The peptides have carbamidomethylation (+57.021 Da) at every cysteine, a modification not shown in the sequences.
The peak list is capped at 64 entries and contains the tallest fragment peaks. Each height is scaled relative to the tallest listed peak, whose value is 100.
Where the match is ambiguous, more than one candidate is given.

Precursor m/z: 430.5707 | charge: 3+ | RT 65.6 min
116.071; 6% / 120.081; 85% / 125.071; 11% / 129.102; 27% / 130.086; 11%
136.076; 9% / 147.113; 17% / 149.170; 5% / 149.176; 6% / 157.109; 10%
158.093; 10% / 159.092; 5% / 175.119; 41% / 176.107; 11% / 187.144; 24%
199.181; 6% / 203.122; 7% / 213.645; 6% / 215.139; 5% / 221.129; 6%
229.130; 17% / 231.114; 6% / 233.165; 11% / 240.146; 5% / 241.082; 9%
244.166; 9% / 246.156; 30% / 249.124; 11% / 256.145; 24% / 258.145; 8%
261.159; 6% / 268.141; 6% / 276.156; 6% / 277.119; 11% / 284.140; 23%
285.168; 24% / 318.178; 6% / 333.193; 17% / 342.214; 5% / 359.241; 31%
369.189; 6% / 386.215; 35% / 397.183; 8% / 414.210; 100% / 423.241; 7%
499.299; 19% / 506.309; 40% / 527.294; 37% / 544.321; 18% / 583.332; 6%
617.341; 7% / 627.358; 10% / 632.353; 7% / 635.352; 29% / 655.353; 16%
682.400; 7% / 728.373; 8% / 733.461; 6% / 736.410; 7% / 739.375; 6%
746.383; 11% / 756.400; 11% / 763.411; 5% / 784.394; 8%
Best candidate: RQELQEFIAR
How sure: 99%
Modifications: none; Molecular formula: C56H92N18O17; Error: +1.2 ppm; Share of listed intensity explained: 65%; Cleavages seen: 8 of 9; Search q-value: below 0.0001; From protein: ABC transporter, ATP-binding protein (HMPREF0397_0640, D5RBQ5); Location: 263-272; Order taken from the database: R1-Q2
Ions assigned:
116.071; 6% <n/a> / 120.081; 85% <F immonium> / 125.071; 11% <n/a> / 129.102; 27% <n/a> / 130.086; 11% <n/a>
136.076; 9% <n/a> / 147.113; 17% <n/a> / 149.170; 5% <n/a> / 149.176; 6% <n/a> / 157.109; 10% <y1-H2O>
158.093; 10% <y1-NH3> / 159.092; 5% <n/a> / 175.119; 41% <y1> / 176.107; 11% <n/a> / 187.144; 24% <n/a>
199.181; 6% <n/a> / 203.122; 7% <n/a> / 213.645; 6% <n/a> / 215.139; 5% <n/a> / 221.129; 6% <n/a>
229.130; 17% <y2-NH3> / 231.114; 6% <n/a> / 233.165; 11% <int FI-CO> / 240.146; 5% <n/a> / 241.082; 9% <n/a>
244.166; 9% <n/a> / 246.156; 30% <y2> / 249.124; 11% <int EF-CO> / 256.145; 24% <n/a> / 258.145; 8% <n/a>
261.159; 6% <int FI> / 268.141; 6% <b2-NH3> / 276.156; 6% <n/a> / 277.119; 11% <int EF> / 284.140; 23% <n/a>
285.168; 24% <b2> / 318.178; 6% <y5++> / 333.193; 17% <n/a> / 342.214; 5% <y3-NH3> / 359.241; 31% <y3>
369.189; 6% <n/a> / 386.215; 35% <a3> / 397.183; 8% <b3-NH3> / 414.210; 100% <b3> / 423.241; 7% <n/a>
499.299; 19% <a4> / 506.309; 40% <y4> / 527.294; 37% <b4> / 544.321; 18% <n/a> / 583.332; 6% <n/a>
617.341; 7% <y5-H2O> / 627.358; 10% <a5> / 632.353; 7% <n/a> / 635.352; 29% <y5> / 655.353; 16% <b5>
682.400; 7% <n/a> / 728.373; 8% <n/a> / 733.461; 6% <n/a> / 736.410; 7% <n/a> / 739.375; 6% <n/a>
746.383; 11% <y6-NH3> / 756.400; 11% <a6> / 763.411; 5% <y6> / 784.394; 8% <b6>

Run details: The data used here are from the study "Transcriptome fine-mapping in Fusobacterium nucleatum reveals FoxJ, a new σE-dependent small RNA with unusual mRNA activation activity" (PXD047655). The sample was obtained from Fusobacterium nucleatum subsp. nucleatum ATCC 23726. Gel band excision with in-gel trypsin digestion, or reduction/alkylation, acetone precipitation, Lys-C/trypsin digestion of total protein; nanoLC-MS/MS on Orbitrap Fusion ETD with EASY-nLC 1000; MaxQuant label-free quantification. Conditions of this sample: strain: ATCC 23726; material: cells; genome: NZ_CP028109.1. The peptides come from proteins digested with trypsin. These are HCD spectra acquired on Orbitrap Fusion.